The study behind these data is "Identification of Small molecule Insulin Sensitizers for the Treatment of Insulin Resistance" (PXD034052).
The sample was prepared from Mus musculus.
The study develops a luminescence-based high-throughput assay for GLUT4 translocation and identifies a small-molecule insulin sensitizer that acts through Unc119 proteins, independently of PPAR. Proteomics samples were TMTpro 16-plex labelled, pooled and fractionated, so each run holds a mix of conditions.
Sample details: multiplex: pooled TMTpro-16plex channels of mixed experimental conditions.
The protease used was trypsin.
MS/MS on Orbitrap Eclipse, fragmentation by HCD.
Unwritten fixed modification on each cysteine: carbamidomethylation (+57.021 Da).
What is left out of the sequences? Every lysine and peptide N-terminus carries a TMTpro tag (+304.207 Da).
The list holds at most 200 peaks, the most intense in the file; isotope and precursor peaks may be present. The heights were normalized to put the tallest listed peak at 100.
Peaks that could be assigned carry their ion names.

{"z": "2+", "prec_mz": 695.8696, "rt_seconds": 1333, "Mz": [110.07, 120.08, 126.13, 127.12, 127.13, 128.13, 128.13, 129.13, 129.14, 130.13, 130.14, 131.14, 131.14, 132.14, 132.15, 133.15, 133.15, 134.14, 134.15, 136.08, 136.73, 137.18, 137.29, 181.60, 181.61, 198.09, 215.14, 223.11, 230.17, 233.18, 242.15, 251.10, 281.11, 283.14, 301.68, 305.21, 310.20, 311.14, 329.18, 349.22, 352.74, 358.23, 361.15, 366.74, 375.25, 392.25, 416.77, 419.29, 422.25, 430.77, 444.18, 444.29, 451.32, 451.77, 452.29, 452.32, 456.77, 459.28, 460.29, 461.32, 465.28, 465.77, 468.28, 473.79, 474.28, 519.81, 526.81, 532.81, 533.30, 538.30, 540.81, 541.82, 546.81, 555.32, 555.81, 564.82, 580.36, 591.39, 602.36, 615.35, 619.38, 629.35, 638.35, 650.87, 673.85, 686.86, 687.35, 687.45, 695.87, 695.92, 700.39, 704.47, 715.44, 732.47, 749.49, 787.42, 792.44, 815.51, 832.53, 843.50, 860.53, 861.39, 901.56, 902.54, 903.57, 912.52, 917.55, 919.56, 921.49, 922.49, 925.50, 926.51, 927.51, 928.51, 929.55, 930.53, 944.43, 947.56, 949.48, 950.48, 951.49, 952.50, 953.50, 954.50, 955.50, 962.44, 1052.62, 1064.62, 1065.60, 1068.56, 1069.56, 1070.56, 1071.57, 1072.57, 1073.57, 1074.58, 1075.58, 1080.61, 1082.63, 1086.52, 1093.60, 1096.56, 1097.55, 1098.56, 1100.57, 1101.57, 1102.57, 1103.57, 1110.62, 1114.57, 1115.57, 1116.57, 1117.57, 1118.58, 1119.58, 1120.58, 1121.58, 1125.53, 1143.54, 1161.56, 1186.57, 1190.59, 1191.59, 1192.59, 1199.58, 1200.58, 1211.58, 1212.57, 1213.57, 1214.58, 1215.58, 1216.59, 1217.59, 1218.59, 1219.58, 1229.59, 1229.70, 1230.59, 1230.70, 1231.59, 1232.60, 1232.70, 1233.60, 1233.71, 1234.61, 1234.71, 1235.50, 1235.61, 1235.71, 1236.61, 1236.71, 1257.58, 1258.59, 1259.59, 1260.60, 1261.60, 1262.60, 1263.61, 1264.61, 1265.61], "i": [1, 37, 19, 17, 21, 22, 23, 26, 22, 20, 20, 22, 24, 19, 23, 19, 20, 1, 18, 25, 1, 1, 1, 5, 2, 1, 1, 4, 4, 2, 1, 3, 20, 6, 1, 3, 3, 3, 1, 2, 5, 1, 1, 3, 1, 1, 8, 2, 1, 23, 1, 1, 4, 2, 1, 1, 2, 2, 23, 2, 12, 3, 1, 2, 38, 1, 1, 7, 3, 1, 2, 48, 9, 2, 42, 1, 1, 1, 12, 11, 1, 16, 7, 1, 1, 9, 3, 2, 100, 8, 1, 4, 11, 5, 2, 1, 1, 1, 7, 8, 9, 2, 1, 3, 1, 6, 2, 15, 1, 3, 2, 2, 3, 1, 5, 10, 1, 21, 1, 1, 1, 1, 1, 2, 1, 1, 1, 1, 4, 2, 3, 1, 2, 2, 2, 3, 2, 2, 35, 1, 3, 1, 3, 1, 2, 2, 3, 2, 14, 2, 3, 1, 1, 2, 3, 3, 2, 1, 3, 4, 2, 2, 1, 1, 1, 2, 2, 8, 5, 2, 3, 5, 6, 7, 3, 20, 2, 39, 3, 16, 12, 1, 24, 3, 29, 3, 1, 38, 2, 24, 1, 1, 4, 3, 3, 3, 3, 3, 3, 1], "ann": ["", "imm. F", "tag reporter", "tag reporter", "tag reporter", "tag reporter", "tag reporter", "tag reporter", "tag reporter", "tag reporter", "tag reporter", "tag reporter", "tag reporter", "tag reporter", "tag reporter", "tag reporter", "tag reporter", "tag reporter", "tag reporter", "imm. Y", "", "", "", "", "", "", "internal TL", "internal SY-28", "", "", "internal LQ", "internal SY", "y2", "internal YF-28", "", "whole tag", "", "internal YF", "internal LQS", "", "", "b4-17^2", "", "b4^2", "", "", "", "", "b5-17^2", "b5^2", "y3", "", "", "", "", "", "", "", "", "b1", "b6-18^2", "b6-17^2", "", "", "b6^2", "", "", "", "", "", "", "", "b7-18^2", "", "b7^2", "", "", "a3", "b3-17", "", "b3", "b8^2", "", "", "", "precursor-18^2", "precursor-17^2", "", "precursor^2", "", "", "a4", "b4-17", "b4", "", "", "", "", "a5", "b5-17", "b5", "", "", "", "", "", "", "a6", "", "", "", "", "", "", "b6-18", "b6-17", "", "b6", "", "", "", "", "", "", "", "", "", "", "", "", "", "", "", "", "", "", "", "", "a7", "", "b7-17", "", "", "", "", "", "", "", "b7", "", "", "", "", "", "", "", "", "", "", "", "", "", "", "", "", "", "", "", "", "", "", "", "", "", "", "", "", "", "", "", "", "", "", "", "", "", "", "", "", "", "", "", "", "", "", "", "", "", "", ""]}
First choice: RGTLQSYFD (confidence 0.95)
Modifications: only the fixed ones | Elemental formula: C56[13C]7H96N14[15N]2O19 | Intensity explained: 60% | Backbone bonds with an ion: 7 of 8 | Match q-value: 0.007 | Species: Mus musculus | Measured neutral mass: 1389.725 Da | Order taken from the database: G2-T3